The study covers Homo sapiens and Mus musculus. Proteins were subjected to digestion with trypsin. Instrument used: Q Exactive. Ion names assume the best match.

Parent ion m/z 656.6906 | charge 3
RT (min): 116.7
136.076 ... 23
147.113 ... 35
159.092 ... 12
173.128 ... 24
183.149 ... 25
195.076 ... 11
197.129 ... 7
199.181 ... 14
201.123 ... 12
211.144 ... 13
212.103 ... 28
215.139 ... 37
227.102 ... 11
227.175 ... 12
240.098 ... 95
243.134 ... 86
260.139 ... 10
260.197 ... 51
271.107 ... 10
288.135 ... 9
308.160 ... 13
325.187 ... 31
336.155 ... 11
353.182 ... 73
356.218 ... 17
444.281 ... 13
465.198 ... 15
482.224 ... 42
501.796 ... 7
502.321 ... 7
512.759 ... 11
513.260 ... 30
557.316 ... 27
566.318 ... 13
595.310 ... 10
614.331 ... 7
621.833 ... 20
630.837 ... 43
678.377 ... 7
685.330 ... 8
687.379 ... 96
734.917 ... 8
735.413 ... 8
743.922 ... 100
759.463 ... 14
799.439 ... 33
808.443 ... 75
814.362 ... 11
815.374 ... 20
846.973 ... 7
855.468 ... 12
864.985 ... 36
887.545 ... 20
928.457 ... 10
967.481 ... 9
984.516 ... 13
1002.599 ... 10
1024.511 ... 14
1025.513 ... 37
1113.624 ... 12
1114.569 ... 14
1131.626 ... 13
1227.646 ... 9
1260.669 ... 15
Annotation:
147.11	y1
199.18	internal LL-CO
212.10	a2
215.14	internal LE-CO
227.18	internal LL
240.10	b2
243.13	internal LE
260.20	y2
325.19	a3
336.16	b3-NH3
353.18	b3
356.22	internal LEL
444.28	y7²⁺
465.20	b4-NH3
482.22	b4
501.80	y8²⁺
502.32	y4
557.32	y9-H2O²⁺
566.32	y9²⁺
595.31	b5
621.83	y10-H2O²⁺
630.84	y10²⁺
678.38	y11-H2O²⁺
687.38	y11²⁺
734.92	y12-H2O²⁺
735.41	y12-NH3²⁺
743.92	y12²⁺
759.46	y6
799.44	y13-H2O²⁺
808.44	y13²⁺
864.99	y14²⁺
1113.62	y9-H2O
1131.63	y9
1260.67	y10
Proposed peptide: [-17.0265]-QQLELLEEDKKELELK, confident, 99%
Modifications: cyclisation to pyroglutamate on the N-terminus
Elemental formula: C87H146N20O31
Share of listed intensity explained: 72%
Cleavages seen: 12 of 15
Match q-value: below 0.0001
Protein match: Shootin-1 (SHTN1, A0MZ66)
Position in protein: 308-323
Species: Homo sapiens
Neutral mass: 1967.050 Da